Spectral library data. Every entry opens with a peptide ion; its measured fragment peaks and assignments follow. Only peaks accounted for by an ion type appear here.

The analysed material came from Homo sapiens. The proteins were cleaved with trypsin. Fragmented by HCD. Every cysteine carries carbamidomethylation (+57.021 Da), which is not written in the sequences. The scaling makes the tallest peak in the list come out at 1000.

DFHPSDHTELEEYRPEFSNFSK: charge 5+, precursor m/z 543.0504
(102.06 295) immonium E
(110.07 386) immonium H
(120.08 1000) immonium F
(129.10 243) y1-18
(130.09 130) y1-17
(136.08 127) immonium Y
(147.11 266) y1
(216.13 77) y2-18
(234.15 310) y2
(235.11 121) a2
(285.14 75) int FH
(381.22 216) y3
(382.15 132) b3-18
(400.16 381) b3
(418.67 79) b7(2+)
(460.19 83) b8-18(2+)
(469.19 95) b8(2+)
(478.23 99) y8(2+)
(495.26 171) y4
(524.71 136) b9-18(2+)
(533.72 388) b9(2+)
(565.26 81) y5-17
(582.29 129) y5
(590.26 155) b10(2+)
(629.30 77) y10-17(2+)
(637.82 148) y10(2+)
(654.78 83) b11(2+)
(661.63 159) b16(3+)
(702.34 134) y11(2+)
(702.84 136) y11(2+) isotope
Conf.: firm, 99%